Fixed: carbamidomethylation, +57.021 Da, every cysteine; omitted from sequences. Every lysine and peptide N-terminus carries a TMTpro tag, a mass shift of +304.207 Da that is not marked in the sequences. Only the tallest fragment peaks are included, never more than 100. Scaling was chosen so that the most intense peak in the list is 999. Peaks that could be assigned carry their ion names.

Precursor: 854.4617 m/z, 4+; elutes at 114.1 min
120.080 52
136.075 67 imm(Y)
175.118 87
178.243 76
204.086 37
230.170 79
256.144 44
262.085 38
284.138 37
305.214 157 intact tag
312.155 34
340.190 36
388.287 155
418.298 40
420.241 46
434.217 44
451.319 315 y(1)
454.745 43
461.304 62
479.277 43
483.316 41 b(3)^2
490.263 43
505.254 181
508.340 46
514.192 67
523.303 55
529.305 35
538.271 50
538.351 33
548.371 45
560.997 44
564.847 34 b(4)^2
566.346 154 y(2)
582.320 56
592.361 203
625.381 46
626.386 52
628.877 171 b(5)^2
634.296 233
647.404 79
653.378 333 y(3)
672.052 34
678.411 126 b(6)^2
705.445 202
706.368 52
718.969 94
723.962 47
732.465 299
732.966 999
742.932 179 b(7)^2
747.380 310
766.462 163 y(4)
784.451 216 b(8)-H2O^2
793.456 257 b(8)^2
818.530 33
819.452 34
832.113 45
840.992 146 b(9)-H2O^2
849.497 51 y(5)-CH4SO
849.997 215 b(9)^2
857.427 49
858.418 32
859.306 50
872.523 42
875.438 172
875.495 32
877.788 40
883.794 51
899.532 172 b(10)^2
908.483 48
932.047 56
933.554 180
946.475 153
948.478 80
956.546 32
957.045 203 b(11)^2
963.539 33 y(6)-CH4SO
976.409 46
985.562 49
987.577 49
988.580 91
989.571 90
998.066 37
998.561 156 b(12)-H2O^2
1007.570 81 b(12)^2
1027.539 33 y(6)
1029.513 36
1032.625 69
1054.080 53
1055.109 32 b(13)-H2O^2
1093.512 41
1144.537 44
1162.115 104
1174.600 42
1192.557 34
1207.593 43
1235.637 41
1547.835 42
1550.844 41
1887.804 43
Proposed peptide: VKEYQVETIVDTLCTNM(ox)LSDK
Probability correct: 0.99
Theoretical neutral mass: 3413.8244 Da | Precursor mass error: -2.0 ppm | Explained intensity: 34% | Cleavages seen: 15 of 20 | From protein: Cullin-associated NEDD8-dissociated protein 1 (CAND1, Q86VP6) | Position in protein: 79-99 | Species: Homo sapiens | Order taken from the database: V1-E3, L13-T15, N16-M17

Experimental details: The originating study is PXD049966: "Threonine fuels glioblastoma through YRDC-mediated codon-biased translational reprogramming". Origin (species): Homo sapiens. Enzymatic digestion was performed using trypsin. Mass spectrometer Orbitrap Fusion Lumos, fragmentation HCD.